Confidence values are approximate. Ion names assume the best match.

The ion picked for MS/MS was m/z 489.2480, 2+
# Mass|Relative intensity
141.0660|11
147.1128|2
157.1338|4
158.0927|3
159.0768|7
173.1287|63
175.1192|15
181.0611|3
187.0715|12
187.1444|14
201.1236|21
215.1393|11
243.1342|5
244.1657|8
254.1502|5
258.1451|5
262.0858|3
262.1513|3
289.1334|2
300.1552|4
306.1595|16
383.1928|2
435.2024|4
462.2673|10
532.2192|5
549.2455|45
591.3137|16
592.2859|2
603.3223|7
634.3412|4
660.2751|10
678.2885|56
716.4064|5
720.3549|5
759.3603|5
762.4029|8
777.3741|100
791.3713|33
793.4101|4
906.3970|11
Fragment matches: y1 +R 175.1192 | y2 +S 262.1513 | y4 +SL 462.2673 | y5 +E 591.3137 | y6 +E 720.3549 | y7 +G 777.3741 | b2 +SL 201.1236 | b3 +G 258.1451 | y1-NH3 158.0927 | y7-H2O 759.3603 | a2 173.1287 | internal GE-CO 159.0768 | internal GE 187.0715 | internal LGE 300.1552
Ranking:
1. SLGEESLSR (confidence 0.99)
Modifications: none
Formula: C39H68N12O17
Monoisotopic mass: 976.4825 Da
Precursor error: -1.1 ppm
Share of listed intensity explained: 49%
Source protein: 1-phosphatidylinositol 4,5-bisphosphate phosphodiesterase beta-3 (Plcb3, P51432)
Location: 537-545
Taxon: Mus musculus
Measured neutral mass: 976.481 Da
Residues whose order the peaks leave open: S1-L2, S6-L7

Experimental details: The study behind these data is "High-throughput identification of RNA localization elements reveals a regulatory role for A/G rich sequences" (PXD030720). The origin of the sample is Mus musculus. Sample details: material: RNA pull-down eluate from differentiated neuronal cell lysate; extract: desthiobiotinylated RNA affinity purification. Digestion: trypsin. For these measurements the instrument was Q Exactive HF. Peaks come from MaxQuant's processed lists, in which most multiply charged fragments are given as 1+.